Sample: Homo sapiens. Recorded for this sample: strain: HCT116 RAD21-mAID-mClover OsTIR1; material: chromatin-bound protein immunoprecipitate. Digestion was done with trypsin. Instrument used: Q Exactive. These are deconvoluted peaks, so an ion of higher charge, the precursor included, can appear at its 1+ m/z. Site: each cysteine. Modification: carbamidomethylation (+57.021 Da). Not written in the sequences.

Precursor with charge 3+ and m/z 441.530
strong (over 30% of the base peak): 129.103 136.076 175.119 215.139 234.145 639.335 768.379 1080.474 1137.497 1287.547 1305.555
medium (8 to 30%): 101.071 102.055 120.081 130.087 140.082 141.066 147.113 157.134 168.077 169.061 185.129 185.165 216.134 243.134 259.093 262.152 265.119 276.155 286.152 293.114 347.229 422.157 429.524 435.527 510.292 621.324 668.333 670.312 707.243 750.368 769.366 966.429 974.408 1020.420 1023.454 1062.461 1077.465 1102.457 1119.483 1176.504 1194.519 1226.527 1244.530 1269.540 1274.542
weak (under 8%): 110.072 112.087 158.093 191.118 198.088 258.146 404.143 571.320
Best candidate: QGGGGGGGSVPGIER plus a calcium ion in place of two protons (+37.947 Da), site not determined
Posterior probability: 0.40
Could also be: anything else [0.60]
Peak assignments:
* 101.071 = a1+
* 112.087 = imm R-NH3
* 158.093 = a2+
* 168.077 = b2-H2O+
* 169.061 = b2-NH3+
* 175.119 = y1+
* 435.527 = p-H2O+++
* 966.429 = y10+
* 1023.454 = y11+
* 1062.461 = y12-H2O+
* 1080.474 = y12+
* 1119.483 = y13-H2O+
* 1137.497 = y13+
* 1176.504 = y14-H2O+
* 1194.519 = y14+